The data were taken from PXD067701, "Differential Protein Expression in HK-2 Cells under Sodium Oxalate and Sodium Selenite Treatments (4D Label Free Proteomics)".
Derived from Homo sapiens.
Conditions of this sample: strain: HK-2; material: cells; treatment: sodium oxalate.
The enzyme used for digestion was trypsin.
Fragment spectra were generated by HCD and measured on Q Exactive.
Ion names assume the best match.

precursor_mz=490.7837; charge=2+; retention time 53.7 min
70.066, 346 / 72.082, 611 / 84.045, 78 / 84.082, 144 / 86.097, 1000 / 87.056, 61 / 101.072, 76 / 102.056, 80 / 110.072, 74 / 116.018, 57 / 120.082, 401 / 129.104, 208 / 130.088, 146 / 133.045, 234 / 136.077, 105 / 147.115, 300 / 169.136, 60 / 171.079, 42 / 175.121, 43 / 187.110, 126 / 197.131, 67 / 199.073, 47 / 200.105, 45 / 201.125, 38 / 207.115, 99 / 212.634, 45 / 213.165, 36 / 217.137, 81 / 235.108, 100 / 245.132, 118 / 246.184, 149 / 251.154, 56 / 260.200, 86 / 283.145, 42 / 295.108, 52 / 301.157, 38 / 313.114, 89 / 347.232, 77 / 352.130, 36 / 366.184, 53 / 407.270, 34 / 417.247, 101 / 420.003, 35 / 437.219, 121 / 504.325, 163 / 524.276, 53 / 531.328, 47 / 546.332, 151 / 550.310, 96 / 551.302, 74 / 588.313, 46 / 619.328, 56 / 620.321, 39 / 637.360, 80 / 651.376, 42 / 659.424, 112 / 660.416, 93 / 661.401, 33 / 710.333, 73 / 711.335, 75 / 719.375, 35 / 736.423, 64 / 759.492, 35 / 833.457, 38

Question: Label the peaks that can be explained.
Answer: 70.066 [Imm-P], 72.082 [Imm-V], 84.082 [Imm-K-NH3], 86.097 [Imm-L/I], 120.082 [Imm-F], 129.104 [y1-H2O], 130.088 [y1-NH3], 136.077 [Imm-Y], 147.115 [y1], 169.136 [int(PV-CO)], 197.131 [int(PV)], 217.137 [a2], 245.132 [b2], 246.184 [y2], 417.247 [y7(2+)], 524.276 [y4], 588.313 [int(PVIYD)], 620.321 [y5-NH3], 637.360 [y5], 736.423 [y6]

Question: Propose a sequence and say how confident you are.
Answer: FPVIYDVK
Conf.: 0.99

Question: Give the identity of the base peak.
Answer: mz=86.097; ion=Imm-L/I; description=the immonium ion of leucine or isoleucine

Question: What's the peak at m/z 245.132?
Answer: m/z 245.132, ion b2, the first 2 residues (FP), charge 1+.

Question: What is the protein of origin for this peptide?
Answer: CCR4-NOT transcription complex subunit 7 (CNOT7, Q9UIV1), residues 189 to 196.